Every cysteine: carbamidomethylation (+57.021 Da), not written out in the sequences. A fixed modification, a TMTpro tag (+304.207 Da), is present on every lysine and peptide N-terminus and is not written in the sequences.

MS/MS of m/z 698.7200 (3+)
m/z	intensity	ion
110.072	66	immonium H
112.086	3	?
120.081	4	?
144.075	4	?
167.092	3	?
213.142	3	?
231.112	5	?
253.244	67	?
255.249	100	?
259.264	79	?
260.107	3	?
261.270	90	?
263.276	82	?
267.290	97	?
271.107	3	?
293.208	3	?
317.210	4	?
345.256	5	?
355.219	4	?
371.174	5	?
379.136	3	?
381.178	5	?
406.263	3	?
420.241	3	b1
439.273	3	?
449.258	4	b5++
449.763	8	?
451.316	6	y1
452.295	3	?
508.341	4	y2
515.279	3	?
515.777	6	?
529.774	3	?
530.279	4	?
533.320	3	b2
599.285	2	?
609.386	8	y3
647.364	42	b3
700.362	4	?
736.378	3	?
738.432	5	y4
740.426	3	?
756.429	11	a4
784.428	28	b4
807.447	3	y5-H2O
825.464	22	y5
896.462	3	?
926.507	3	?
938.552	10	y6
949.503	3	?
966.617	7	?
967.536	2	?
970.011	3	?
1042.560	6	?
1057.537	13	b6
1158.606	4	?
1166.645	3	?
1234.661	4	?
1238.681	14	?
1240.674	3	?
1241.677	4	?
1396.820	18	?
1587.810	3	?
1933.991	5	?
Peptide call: DLNHICVISETGK
Certainty: 99%
Other candidates: none
PTMs: only the fixed ones
Molecular formula: C78[13C]14H154N20[15N]4O28S
Matched intensity: 25%
Backbone bonds with an ion: 12 of 12
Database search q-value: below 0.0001
Residues whose order the peaks leave open: none

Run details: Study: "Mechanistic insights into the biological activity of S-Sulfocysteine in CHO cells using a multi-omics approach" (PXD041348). Derived from Cricetulus griseus. Sample details: run type: fraction series; strain: CHO-K1 GS; material: cells; extract: tryptic peptides, high pH reversed-phase fraction; fraction: fraction 3. Protein digestion was performed with trypsin. Instrument of acquisition: timsTOF Pro.